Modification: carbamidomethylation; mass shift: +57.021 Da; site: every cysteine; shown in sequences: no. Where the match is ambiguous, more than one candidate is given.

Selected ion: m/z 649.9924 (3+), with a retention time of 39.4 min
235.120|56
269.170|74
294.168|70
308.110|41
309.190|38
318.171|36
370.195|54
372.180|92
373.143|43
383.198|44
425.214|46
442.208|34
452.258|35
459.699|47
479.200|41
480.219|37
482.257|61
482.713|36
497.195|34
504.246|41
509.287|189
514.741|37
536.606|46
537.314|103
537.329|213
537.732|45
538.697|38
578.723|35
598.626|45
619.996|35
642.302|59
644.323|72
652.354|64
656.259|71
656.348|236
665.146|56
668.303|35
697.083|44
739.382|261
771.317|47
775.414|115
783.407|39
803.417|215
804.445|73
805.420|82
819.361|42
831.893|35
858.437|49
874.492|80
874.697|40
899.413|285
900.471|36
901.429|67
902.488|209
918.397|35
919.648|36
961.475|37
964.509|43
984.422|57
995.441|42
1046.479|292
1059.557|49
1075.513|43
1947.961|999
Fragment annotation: 537.329 y4, 269.170 y4^2, 652.354 y5, 739.382 y6, 370.195 y6^2, 899.413 y7, 1046.479 y8, 509.287 b5, 656.348 b6, 803.417 b7, 902.488 b8, 901.429 b15^2, 318.171 y5-NH3^2, 514.741 y8-H2O^2, 874.492 a8, 644.323 p-NH3^3, 1947.961 p, 294.168 internal-HR
Best candidate: RPPSAFFVFCSDHRPK
Assignment confidence: 99%
Competing matches: none
Theoretical neutral mass: 1946.9574 Da | Mass error: -1.0 ppm | Matched intensity: 61% | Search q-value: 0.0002 | Neutral mass: 1946.955 Da

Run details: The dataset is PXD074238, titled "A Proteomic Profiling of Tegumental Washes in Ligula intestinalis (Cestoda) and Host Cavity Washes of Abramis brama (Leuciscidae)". The peptides result from digestion with trypsin. Acquired on timsTOF Pro.